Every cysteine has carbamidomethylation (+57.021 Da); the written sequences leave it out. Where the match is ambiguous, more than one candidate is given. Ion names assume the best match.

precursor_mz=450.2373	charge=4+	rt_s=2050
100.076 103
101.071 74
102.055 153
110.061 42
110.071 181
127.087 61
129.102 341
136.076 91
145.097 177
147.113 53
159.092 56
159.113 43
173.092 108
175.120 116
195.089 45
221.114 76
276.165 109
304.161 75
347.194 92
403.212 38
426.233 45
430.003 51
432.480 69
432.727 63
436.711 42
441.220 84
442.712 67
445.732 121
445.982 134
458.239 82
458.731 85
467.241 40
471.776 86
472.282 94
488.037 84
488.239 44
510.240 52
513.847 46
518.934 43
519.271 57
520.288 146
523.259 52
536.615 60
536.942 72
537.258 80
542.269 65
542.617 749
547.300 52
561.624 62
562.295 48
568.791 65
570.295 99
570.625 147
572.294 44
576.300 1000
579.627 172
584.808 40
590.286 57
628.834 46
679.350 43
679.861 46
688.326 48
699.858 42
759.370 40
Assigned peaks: 102.06 (immonium E); 110.07 (immonium H); 145.10 (a2); 173.09 (b2); 175.12 (y1); 221.11 (y3^2); 304.16 (y2); 347.19 (y8^3); 432.48 (y14^4); 441.22 (y3); 445.73 (parent-H2O^4); 445.98 (parent-NH3^4); 458.24 (int(ARTE)); 518.93 (y12^3); 519.27 (y12^3 13C); 520.29 (y8^2); 542.27 (y4); 542.62 (y13^3); 572.29 (b10^2); 576.30 (y14^3); 584.81 (y9^2); 628.83 (b11^2); 699.86 (y11^2); 759.37 (b7)
Rank 1: ATARTEEERVITHER
Probability: 99%
Mods: none; Chemical formula: C73H124N26O27; Calculated mass: 1796.9129 Da; Precursor mass error: +4.0 ppm; Matched intensity: 56%; Backbone bonds with an ion: 11 of 14; Order taken from the database: T5-E6, E8-V10

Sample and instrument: Sample conditions: material: tempeh; extract: SDS lysate, S-Trap tryptic peptides. Proteins were cut into peptides with trypsin. For these measurements the instrument was Orbitrap Exploris 480 and fragmentation was done by HCD.